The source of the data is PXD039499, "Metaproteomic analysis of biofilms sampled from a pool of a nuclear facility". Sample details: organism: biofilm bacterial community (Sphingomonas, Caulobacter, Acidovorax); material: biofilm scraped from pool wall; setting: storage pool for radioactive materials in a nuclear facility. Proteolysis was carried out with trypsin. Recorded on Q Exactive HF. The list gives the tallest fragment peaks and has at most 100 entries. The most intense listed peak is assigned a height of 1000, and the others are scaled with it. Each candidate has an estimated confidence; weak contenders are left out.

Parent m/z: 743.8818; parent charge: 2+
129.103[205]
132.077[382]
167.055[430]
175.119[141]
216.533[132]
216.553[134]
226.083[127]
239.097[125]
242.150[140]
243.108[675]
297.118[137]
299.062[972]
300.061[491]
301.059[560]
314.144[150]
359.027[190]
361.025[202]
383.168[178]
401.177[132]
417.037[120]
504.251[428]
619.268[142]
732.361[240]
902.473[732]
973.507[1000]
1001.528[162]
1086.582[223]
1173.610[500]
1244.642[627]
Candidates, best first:
- NQASIAGILDNTNR [0.99]
Elemental formula: C60H103N21O23
Monoisotopic mass: 1485.7536 Da
Precursor mass error: -3.0 ppm
Share of listed intensity explained: 58%
Backbone bonds with an ion: 9 of 13
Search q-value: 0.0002
Measured neutral mass: 1485.749 Da
Order not shown by the fragments: N1-Q2, G7-I8, N11-N13
Fragment annotation:
175.12 y1
226.08 b2-NH3
242.15 int IAG
243.11 b2
297.12 b3-NH3
314.14 b3
383.17 b4-H2O
401.18 b4
504.25 y4
619.27 y5
732.36 y6
902.47 y8
973.51 y9
1086.58 y10
1173.61 y11
1244.64 y12